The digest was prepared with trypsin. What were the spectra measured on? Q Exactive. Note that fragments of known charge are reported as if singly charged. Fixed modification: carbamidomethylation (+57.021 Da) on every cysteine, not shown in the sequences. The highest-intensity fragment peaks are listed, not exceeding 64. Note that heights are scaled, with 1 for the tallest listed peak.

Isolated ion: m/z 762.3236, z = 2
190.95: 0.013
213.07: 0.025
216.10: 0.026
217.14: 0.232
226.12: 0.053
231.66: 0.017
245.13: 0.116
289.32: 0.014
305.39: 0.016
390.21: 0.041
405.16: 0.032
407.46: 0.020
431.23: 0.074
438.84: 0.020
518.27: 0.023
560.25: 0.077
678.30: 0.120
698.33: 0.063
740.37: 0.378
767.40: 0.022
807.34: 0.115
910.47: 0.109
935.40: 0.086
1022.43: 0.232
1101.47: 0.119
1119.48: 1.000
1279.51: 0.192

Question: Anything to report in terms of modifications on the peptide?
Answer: No, none.

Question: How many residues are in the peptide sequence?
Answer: Number of residues: 12.

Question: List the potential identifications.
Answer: IMCPSQECQTNR
How sure: 99%

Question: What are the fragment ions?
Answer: 216.10 [internal SQ]; 217.14 [a2]; 245.13 [b2]; 390.21 [y3]; 405.16 [b3]; 518.27 [y4]; 560.25 [y9^2]; 678.30 [y5]; 807.34 [y6]; 935.40 [y7]; 1022.43 [y8]; 1101.47 [y9-H2O]; 1119.48 [y9]; 1279.51 [y10]